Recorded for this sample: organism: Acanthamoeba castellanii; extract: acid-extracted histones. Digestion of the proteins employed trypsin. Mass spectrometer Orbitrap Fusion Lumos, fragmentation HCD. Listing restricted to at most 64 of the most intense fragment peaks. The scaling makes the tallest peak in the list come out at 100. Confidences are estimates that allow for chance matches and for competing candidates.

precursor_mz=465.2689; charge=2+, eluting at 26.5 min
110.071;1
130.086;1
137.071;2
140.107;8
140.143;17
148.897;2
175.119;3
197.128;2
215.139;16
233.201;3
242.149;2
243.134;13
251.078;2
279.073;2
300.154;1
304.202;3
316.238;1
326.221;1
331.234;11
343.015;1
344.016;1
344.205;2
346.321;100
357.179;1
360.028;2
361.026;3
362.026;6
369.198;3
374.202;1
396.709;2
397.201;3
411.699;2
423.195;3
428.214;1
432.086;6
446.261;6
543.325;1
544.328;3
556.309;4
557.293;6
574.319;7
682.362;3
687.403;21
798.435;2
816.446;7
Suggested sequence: LEIQDK[+56.0262]K
Estimated probability: 85%
Close rivals: none close
Error: +0.3 ppm
Matched intensity: 34%
Bond coverage: 5 of 6
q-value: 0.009
Measured neutral mass: 928.523 Da
Stretches of unproven order: K6-K7
Assignments:
110.071;1 [unknown]
130.086;1 [y1-17]
137.071;2 [unknown]
140.107;8 [unknown]
140.143;17 [unknown]
148.897;2 [unknown]
175.119;3 [unknown]
197.128;2 [unknown]
215.139;16 [a2]
233.201;3 [unknown]
242.149;2 [unknown]
243.134;13 [b2]
251.078;2 [unknown]
279.073;2 [unknown]
300.154;1 [unknown]
304.202;3 [unknown]
316.238;1 [unknown]
326.221;1 [unknown]
331.234;11 [y2]
343.015;1 [unknown]
344.016;1 [unknown]
344.205;2 [y5(2+)]
346.321;100 [unknown]
357.179;1 [int. IQD]
360.028;2 [unknown]
361.026;3 [unknown]
362.026;6 [unknown]
369.198;3 [unknown]
374.202;1 [unknown]
396.709;2 [unknown]
397.201;3 [unknown]
411.699;2 [unknown]
423.195;3 [unknown]
428.214;1 [int. QDK[+56.0262]]
432.086;6 [unknown]
446.261;6 [y3]
543.325;1 [unknown]
544.328;3 [unknown]
556.309;4 [y4-18]
557.293;6 [y4-17]
574.319;7 [y4]
682.362;3 [unknown]
687.403;21 [y5]
798.435;2 [y6-18]
816.446;7 [y6]